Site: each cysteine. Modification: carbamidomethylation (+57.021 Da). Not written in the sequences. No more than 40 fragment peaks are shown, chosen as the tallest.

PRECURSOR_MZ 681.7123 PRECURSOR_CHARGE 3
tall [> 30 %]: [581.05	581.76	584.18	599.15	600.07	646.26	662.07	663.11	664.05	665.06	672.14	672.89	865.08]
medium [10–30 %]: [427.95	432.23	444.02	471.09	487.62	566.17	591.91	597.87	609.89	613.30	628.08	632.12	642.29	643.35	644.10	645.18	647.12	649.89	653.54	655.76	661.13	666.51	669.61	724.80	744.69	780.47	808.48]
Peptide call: NSILGALPVDVIANAYGISR
Certainty: good
Modifications: none
Elemental formula: C91H151N25O28
Calculated monoisotopic mass: 2042.1160 Da
Error: -0.5 ppm
Bonds covered: 5 of 19
Observed mass: 2042.115 Da
Explained peaks: b4 = 427.95, y4 = 432.23, b13++ = 632.12, b15++ = 724.80, y16++ = 808.48, y17++ = 865.08

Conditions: Only two runs are present: one labelled as a control and one labelled 'PDSSalt', probably a salt treatment or a different sample type. The protease here was trypsin. For these spectra the fragmentation method was CID. Fragment tolerance: 0.5 m/z.